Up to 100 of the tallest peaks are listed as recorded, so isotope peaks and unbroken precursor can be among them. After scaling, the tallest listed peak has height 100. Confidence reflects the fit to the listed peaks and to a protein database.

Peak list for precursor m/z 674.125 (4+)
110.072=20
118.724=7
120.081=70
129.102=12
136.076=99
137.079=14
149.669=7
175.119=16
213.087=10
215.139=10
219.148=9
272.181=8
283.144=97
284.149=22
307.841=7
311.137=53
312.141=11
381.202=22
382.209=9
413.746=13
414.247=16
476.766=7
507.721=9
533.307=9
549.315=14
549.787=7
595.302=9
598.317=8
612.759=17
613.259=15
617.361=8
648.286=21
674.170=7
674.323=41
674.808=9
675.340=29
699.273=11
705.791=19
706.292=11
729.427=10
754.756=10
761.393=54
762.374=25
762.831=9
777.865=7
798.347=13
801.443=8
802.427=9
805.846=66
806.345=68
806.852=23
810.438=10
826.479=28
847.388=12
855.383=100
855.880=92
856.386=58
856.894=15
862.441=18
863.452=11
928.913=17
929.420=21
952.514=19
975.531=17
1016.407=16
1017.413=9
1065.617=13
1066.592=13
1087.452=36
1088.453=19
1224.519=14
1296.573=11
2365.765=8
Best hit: KHPLDTLFLLAGPDTVLTPDFLNR
Probability correct: 0.90
Next best: none in contention
Modified residues: none
Molecular formula: C125H197N31O35
Share of listed intensity explained: 19%
Bond coverage: 9 of 23
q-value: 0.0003
Source protein: Chondroitin sulfate synthase 2 (Chpf, Q6IQX7)
Protein positions: 603-626
Organism: Mus musculus
Measured neutral mass: 2692.471 Da
Order not fixed by the main ion series: K1-F8, L10-T15, P19-D20, F21-L22
Peak labels:
- imm(H), 110.072
- imm(F), 120.081
- y1, 175.119
- y6(2+), 381.202
- b8(2+), 476.766
- b9(2+), 533.307
- y4, 549.315
- y6, 761.393
- b15-H2O(2+), 801.443
- b22(3+), 802.427
- b15(2+), 810.438
- y7, 862.441
- b8, 952.514
- y8, 975.531
- b9, 1065.617

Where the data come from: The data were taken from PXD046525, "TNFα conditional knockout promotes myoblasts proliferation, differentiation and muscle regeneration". This sample is of Mus musculus origin. Experimental condition: material: primary myoblasts; genotype: floxed control (Tnf flox); time: 2 days differentiation; extract: nuclear protein fraction. Enzyme used for proteolysis: trypsin. Spectra were recorded on Orbitrap Exploris 480 using HCD fragmentation.